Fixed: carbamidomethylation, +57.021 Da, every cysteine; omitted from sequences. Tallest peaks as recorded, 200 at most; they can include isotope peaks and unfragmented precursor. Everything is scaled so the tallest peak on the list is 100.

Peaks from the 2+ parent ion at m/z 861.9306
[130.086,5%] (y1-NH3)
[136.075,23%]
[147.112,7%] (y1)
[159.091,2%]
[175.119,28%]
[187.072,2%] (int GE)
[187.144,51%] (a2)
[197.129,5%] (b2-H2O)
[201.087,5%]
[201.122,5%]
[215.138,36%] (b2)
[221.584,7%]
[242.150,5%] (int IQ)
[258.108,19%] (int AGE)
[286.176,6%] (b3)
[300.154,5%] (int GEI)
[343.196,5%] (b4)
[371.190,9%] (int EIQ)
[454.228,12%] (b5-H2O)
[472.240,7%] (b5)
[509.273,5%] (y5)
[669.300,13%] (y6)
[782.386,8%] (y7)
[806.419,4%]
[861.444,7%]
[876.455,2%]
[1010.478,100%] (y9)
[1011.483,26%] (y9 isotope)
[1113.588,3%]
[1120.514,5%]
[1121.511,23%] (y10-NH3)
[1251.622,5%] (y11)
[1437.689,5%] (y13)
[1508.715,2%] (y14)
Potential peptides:
1) TLAGEIQPMLCGSAFK [99%]
Chemical formula: C75H123N19O23S2; Matched intensity: 80%; Stretches of unproven order: T1-L2, I6-Q7, P8-M9, G12-F15

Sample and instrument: Cleaved with trypsin. The instrument was Q Exactive.